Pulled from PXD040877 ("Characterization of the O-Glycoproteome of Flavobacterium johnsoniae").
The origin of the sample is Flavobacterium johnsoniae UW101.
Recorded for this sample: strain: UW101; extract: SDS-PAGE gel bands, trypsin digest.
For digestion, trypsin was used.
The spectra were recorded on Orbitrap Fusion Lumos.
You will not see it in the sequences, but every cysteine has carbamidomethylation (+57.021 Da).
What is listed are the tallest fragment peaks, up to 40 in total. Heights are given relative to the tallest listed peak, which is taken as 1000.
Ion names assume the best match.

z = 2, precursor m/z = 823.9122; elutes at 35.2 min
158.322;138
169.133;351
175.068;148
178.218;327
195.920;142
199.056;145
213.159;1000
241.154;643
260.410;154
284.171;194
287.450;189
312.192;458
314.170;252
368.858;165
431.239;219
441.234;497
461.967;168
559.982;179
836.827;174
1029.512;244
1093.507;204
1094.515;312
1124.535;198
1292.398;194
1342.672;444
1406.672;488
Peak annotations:
213.159	a2
241.154	b2
284.171	y2
312.192	b3
314.170	internal-IAE
431.239	y3
441.234	b4
1029.512	y9-CH4SO
1093.507	y9
1342.672	y12-CH4SO
1406.672	y12
Match: [Delta:H(2)C(2)]-TIAELSQTM[Oxidation]AQFHK (very low, 35%); else none of these (medium, 65%)